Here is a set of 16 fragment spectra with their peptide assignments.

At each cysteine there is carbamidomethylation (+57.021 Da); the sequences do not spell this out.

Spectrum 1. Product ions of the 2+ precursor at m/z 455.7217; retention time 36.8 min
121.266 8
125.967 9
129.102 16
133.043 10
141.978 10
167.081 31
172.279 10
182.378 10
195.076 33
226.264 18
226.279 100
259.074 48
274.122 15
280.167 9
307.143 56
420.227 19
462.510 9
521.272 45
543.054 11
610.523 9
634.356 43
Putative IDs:
1. EM(ox)ITLCK [99%]
Mods: oxidation on M2; Elemental formula: C37H67N9O13S2; Monoisotopic mass: 909.4300 Da; Matched intensity: 48%; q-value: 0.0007; From protein: Uncharacterized protein (CHLRE_03g165950v5, A8IFD3); Protein's organism: Chlamydomonas reinhardtii
Marked peaks:
307.143: y2
259.074: b2-H2O
521.272: y4
634.356: y5
420.227: y3
129.102: y1-H2O
274.122: internal LC
133.043: imm C(cam)

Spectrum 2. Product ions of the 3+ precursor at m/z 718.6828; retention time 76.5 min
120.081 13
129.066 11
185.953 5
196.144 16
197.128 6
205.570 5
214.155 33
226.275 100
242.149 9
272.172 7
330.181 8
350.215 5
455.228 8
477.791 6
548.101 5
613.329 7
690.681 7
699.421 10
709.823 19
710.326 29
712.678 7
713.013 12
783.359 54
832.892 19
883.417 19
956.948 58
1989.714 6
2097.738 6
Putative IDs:
1. QIFTVFGCSGNEDASIRPR [90%]
Mods: only the fixed ones; Elemental formula: C92H144N28O30S; Monoisotopic mass: 2153.0324 Da; Matched intensity: 60%; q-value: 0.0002; From protein: Mur ligase central domain-containing protein (CHLRE_12g519900v5, A0A2K3D404); Protein's organism: Chlamydomonas reinhardtii
Marked peaks:
956.948: y17++
783.359: y14++
214.155: a2
710.326: y13++ isotope
709.823: y13++
883.417: y16++
832.892: y15++
120.081: imm F
713.013: parent-NH3+++
699.421: y6
242.149: b2
272.172: y2
712.678: parent-H2O+++
350.215: y6++

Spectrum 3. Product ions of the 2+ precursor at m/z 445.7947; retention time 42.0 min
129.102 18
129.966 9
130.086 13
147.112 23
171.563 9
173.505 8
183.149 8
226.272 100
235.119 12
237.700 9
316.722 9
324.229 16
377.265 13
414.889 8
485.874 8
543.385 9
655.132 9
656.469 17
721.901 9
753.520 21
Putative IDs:
1. HPLIVALK [98%]
Mods: none; Elemental formula: C43H75N11O9; Monoisotopic mass: 889.5749 Da; Matched intensity: 43%; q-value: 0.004; From protein: Heat shock protein 90B (HSP90B, A0A220IUF1); Protein's organism: Chlamydomonas reinhardtii
Marked peaks:
147.112: y1
753.520: y7
129.102: y1-H2O
656.469: y6
324.229: internal PLI
130.086: y1-NH3
377.265: y7++
235.119: b2
543.385: y5

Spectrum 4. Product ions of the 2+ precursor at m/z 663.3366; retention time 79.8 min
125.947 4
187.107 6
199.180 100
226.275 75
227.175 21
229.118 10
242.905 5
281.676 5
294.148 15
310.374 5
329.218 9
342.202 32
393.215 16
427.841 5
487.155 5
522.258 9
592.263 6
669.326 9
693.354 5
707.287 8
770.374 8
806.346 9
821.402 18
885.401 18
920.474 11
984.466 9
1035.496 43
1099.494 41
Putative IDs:
1. LIDVDTFEVM(ox)K [99%]
Mods: oxidation on M10; Elemental formula: C59H96N12O20S; Monoisotopic mass: 1324.6585 Da; Matched intensity: 73%; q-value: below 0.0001; From protein: Eukaryotic translation initiation factor 3 subunit I (CHLRE_03g194400v5, A8IWL4); Protein's organism: Chlamydomonas reinhardtii
Marked peaks:
199.180: a2
1035.496: y9-CH4SO
1099.494: y9
342.202: b3
227.175: b2
885.401: y7
821.402: y7-CH4SO
393.215: y3
294.148: y2
920.474: y8-CH4SO
229.118: internal ID
522.258: y4
329.218: y3-CH4SO
984.466: y8
669.326: y5
770.374: y6

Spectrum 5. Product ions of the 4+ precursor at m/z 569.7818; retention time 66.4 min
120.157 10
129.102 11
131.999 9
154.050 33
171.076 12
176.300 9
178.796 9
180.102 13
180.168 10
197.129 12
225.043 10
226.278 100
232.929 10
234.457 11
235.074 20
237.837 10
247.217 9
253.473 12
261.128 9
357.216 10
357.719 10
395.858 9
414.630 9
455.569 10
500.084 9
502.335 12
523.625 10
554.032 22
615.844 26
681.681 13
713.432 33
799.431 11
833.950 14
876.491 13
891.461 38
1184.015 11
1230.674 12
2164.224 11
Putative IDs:
1. SM(ox)LM(ox)DAVEHPEKYPNLTIR [90%]
Mods: oxidation on M2 and oxidation on M4; Elemental formula: C98H158N26O32S2; Monoisotopic mass: 2275.0977 Da; Matched intensity: 31%; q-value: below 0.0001
Marked peaks:
891.461: y15++
713.432: y6
615.844: y10++
235.074: b2
833.950: y14++
876.491: y7
502.335: y4
1230.674: y10
171.076: b2-CH4SO
357.216: y6++

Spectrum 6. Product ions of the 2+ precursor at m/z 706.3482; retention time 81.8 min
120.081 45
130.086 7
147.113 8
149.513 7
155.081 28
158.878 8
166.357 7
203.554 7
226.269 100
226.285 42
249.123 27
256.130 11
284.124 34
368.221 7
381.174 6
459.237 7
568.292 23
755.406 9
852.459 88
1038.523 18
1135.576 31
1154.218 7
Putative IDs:
1. FEPGEPGTGFVFK [90%]
Mods: none; Elemental formula: C68H94N14O19; Monoisotopic mass: 1410.6820 Da; Matched intensity: 64%; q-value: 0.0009; From protein: Elongation factor G, chloroplastic (CHLRE_02g076250v5, A0A2K3E076); Protein's organism: Chlamydomonas reinhardtii
Marked peaks:
852.459: y8
120.081: imm F
284.124: internal EPG
1135.576: y11
155.081: internal PG
249.123: a2
568.292: y11++
1038.523: y10
256.130: internal PGT
755.406: y7
147.113: y1
130.086: y1-NH3
381.174: internal PGEP

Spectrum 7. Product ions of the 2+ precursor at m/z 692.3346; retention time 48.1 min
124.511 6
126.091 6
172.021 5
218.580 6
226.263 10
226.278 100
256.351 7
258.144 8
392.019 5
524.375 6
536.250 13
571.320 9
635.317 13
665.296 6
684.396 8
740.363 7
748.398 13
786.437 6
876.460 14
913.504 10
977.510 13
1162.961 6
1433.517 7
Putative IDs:
1. GTTM(ox)TQIVDM(ox)VR [90%]
Mods: oxidation on M4 and oxidation on M10; Elemental formula: C55H98N16O21S2; Monoisotopic mass: 1382.6534 Da; Matched intensity: 30%; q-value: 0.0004; From protein: amidophosphoribosyltransferase (CHLRE_05g234638v5, A0A2K3DSL4); Protein's organism: Chlamydomonas reinhardtii
Marked peaks:
876.460: y7
748.398: y6
536.250: y4
635.317: y5
977.510: y8
913.504: y8-CH4SO
571.320: y5-CH4SO

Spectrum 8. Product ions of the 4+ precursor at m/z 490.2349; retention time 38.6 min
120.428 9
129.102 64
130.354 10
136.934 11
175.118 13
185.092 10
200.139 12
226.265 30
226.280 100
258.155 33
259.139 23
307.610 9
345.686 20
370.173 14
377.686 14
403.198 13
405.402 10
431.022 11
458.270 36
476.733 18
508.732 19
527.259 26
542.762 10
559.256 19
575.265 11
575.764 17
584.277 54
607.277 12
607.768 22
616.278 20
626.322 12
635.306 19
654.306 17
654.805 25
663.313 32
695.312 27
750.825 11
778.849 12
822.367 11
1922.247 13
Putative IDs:
1. KAPSGQGTNTFDRFEM(ox)R [99%]
Mods: oxidation on M16; Elemental formula: C82H128N26O28S; Monoisotopic mass: 1956.9112 Da; Matched intensity: 47%; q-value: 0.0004; From protein: Small ribosomal subunit protein uS10 domain-containing protein (CHLRE_16g660150v5, A0A2K3CTK0); Protein's organism: Chlamydomonas reinhardtii
Marked peaks:
584.277: y9-CH4SO++
258.155: y2-CH4SO
663.313: y11-CH4SO++
695.312: y11++
527.259: y8-CH4SO++
607.768: y9-NH3++
345.686: y5-CH4SO++
616.278: y9++
559.256: y8++
508.732: y7++
476.733: y7-CH4SO++
377.686: y5++
370.173: internal PSGQ
175.118: y1
626.322: b7
607.277: y9-H2O++
778.849: y13-H2O++
200.139: b2
822.367: y14-H2O++
750.825: y12-NH3++

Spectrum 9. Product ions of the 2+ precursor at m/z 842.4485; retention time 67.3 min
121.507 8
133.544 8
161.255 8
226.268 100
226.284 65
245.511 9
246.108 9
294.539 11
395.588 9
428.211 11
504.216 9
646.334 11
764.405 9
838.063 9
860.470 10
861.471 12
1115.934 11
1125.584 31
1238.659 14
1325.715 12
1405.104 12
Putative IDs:
1. SGTLSLAGHTIEAGEIK [90%]
Mods: none; Elemental formula: C72H122N20O26; Monoisotopic mass: 1682.8839 Da; Matched intensity: 26%; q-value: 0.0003; From protein: isoleucine--tRNA ligase (CHLRE_16g651750v5, A8J9F3); Protein's organism: Chlamydomonas reinhardtii
Marked peaks:
1125.584: y11
1238.659: b13
1325.715: y13
428.211: b5-H2O
646.334: y6
860.470: y8
246.108: b3

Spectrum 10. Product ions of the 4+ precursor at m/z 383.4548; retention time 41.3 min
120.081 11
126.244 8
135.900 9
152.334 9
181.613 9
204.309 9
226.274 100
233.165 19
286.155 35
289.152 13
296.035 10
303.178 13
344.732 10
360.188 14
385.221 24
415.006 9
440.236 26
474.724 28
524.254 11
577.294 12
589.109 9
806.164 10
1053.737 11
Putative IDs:
1. VWVVVGGDAAHHAGR [99%]
Mods: none; Elemental formula: C68H103N23O18; Monoisotopic mass: 1529.7851 Da; Matched intensity: 43%; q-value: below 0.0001; From protein: SAP domain-containing protein (CHLRE_15g635650v5, A0A0M5MUP5); Protein's organism: Chlamydomonas reinhardtii
Marked peaks:
286.155: b2
474.724: y10++
440.236: y4
385.221: b3
360.188: y7++
289.152: y5++
303.178: y3
577.294: y5
524.254: y11++

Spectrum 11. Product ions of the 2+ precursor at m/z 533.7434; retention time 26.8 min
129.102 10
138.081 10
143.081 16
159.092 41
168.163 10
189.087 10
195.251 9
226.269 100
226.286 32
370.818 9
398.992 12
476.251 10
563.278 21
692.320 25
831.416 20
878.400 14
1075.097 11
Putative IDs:
1. STWESGSGAGK [90%]
Mods: none; Elemental formula: C44H67N13O18; Monoisotopic mass: 1065.4727 Da; Matched intensity: 36%; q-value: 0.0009; From protein: Uncharacterized protein (CHLRE_01g001100v5, A0A2K3E4N7); Protein's organism: Chlamydomonas reinhardtii
Marked peaks:
159.092: imm W
692.320: y8
563.278: y7
878.400: y9
189.087: b2
476.251: y6
129.102: y1-H2O

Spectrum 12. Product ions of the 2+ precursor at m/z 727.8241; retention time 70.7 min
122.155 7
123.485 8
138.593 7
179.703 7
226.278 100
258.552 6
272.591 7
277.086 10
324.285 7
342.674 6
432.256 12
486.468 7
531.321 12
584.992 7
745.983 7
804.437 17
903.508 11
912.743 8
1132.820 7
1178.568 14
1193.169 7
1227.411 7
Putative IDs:
1. M(ox)ECDVCLVSIGR [90%]
Mods: oxidation on M1; Elemental formula: C57H99N17O21S3; Monoisotopic mass: 1453.6364 Da; Matched intensity: 27%; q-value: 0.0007; From protein: Dihydrolipoyl dehydrogenase (CHLRE_18g749847v5, A8J1T4); Protein's organism: Chlamydomonas reinhardtii
Marked peaks:
804.437: y7
1178.568: y10
432.256: y4
531.321: y5
903.508: y8
277.086: b2

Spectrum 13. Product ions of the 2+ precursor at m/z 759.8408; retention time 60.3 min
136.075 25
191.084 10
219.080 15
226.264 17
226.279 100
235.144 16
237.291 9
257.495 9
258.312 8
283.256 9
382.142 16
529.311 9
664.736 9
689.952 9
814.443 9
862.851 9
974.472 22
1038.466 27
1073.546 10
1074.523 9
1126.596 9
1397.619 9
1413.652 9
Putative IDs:
1. SMYVCTTM(ox)GPSLR [90%]
Mods: oxidation on M8; Elemental formula: C62H103N17O21S3; Monoisotopic mass: 1517.6677 Da; Matched intensity: 41%; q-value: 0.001; From protein: Ribosomal protein (CHLRE_02g088900v5, A8I8Z4); Protein's organism: Chlamydomonas reinhardtii
Marked peaks:
1038.466: y9
136.075: imm Y
974.472: y9-CH4SO
382.142: b3
219.080: b2
1073.546: y10-CH4SO
191.084: a2
814.443: y8-CH4SO
1413.652: y12-H2O
529.311: y5

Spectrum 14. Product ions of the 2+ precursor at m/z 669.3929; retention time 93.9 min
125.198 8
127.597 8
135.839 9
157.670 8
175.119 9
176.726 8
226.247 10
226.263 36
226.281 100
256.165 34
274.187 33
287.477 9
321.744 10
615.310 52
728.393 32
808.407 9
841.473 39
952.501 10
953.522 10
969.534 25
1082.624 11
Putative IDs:
1. AALLQLLPEDVR [99%]
Mods: none; Elemental formula: C60H104N16O18; Monoisotopic mass: 1336.7715 Da; Matched intensity: 52%; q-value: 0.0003; From protein: POPLD domain-containing protein (CHLRE_04g214690v5, A0A2K3DTS7); Protein's organism: Chlamydomonas reinhardtii
Marked peaks:
615.310: y5
841.473: y7
256.165: b3
274.187: y2
728.393: y6
969.534: y8
1082.624: y9
952.501: y8-NH3
175.119: y1

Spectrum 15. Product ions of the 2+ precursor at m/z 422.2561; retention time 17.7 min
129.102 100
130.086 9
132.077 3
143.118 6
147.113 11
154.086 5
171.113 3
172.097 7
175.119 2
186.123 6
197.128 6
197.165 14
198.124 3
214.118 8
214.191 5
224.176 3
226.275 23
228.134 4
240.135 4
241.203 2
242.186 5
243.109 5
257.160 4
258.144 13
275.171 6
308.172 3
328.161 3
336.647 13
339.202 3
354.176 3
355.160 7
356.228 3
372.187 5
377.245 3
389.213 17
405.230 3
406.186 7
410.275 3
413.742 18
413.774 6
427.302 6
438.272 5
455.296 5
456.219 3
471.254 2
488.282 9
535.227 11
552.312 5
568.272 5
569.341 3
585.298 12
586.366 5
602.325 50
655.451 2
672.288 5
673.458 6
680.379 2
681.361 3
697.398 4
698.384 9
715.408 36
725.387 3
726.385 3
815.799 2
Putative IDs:
1. KINVNQK [99%]
Mods: none; Elemental formula: C36H66N12O11; Monoisotopic mass: 842.4974 Da; Matched intensity: 69%; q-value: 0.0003; From protein: Large ribosomal subunit protein uL4 C-terminal domain-containing protein (CHLRE_09g397697v5, A8J0I0); Protein's organism: Chlamydomonas reinhardtii
Marked peaks:
129.102: y1-H2O
602.325: y5
715.408: y6
413.742: parent-NH3++
389.213: y3
258.144: y2-NH3
585.298: y5-NH3
147.113: y1
130.086: y1-NH3
698.384: y6-NH3
488.282: y4
214.118: internal NV
275.171: y2
186.123: internal NV-CO
427.302: a4
438.272: b4-NH3
372.187: y3-NH3
243.109: internal NQ
214.191: a2
242.186: b2
552.312: b5-NH3
455.296: b4
697.398: b6
257.160: y2-H2O
228.134: internal IN
339.202: b3-NH3
328.161: internal NVN
224.176: b2-H2O
569.341: b5
356.228: b3
456.219: internal NVNQ
471.254: y4-NH3

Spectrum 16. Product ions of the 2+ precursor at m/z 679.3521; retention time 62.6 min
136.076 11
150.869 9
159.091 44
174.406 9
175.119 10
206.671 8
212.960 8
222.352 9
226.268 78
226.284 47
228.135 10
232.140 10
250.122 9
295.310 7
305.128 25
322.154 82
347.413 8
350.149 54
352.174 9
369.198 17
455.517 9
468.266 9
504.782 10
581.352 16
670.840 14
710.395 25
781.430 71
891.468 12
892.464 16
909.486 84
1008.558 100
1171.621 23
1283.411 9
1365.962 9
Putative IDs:
1. WYVQAELVHGR [99%]
Mods: none; Elemental formula: C63H92N18O16; Monoisotopic mass: 1356.6939 Da; Matched intensity: 71%; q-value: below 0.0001
Marked peaks:
1008.558: y9
909.486: y8
322.154: a2
781.430: y7
350.149: b2
159.091: imm W
710.395: y6
1171.621: y10
369.198: y3
581.352: y5
892.464: y8-NH3
670.840: parent-NH3++
136.076: imm Y
175.119: y1
232.140: y2
228.135: internal VQ
504.782: y9++
468.266: y4
352.174: y3-NH3

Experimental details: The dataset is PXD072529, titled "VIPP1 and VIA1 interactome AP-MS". The study's record names Synechocystis sp. PCC 6803 and Chlamydomonas reinhardtii. Sample details: extract: co-immunoprecipitation eluate, in-gel trypsin digest. Digestion protease: trypsin. The technique used to fragment the peptides was HCD.